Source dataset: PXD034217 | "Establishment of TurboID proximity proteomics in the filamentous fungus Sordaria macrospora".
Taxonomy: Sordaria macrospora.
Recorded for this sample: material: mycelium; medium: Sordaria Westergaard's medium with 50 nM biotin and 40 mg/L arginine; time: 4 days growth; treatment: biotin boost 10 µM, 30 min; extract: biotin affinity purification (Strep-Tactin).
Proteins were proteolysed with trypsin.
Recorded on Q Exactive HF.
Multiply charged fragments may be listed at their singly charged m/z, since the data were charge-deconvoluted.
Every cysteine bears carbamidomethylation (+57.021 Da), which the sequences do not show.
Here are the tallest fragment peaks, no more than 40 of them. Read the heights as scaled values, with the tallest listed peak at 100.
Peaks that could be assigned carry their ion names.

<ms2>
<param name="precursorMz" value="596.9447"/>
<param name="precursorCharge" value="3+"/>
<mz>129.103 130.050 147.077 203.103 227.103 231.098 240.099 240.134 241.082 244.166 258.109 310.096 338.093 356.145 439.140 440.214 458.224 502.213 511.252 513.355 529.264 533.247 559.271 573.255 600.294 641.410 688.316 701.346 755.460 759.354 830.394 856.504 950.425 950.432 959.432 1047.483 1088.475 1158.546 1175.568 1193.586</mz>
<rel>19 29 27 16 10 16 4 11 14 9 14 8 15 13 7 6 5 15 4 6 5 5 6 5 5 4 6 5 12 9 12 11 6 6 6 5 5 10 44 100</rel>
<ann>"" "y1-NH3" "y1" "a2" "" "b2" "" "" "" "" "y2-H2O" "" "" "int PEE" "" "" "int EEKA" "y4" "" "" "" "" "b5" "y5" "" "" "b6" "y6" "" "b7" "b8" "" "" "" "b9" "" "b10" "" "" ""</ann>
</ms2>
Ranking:
* TEEKAEAAEEKAPEEQ [0.99]
Intensity explained: 37%
Bonds covered: 10 of 15
Measured neutral mass: 1787.812 Da
Order not shown by the fragments: T1-E2, E3-A5, P13-E15